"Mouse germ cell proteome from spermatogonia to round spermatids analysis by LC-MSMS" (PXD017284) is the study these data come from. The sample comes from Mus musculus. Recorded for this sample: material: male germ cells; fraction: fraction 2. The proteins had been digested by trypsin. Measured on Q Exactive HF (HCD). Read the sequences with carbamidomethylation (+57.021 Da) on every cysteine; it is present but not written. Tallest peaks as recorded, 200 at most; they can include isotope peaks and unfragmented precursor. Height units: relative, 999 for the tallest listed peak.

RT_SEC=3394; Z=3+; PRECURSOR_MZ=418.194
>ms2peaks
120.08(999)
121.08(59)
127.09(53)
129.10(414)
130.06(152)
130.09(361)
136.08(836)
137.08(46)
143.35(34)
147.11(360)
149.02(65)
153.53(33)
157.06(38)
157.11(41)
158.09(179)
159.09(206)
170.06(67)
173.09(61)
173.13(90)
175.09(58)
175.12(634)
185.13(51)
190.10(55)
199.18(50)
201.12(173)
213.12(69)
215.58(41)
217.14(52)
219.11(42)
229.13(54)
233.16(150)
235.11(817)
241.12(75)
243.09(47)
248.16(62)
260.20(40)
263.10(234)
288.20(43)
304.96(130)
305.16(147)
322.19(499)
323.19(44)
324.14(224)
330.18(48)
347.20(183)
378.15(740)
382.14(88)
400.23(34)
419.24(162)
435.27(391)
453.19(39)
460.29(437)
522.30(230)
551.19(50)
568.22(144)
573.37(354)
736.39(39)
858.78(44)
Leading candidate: WHEDYSLFR, 0.99
Mods: none
Bond coverage: 6 of 8
Species: Mus musculus
Order not shown by the fragments: W1-H2, E3-D4
Fragment ions:
175.12 → y1 +R
322.19 → y2 +F
435.27 → y3 +L
522.30 → y4 +S
324.14 → b2 +WH
568.22 → b4 +ED
157.11 → y1-H2O
158.09 → y1-NH3
305.16 → y2-NH3
173.13 → SL-CO internal
201.12 → SL internal
382.14 → HED internal
120.08 → F immonium
136.08 → Y immonium
159.09 → W immonium
121.08 → F immonium isotope
137.08 → Y immonium isotope
323.19 → y2 isotope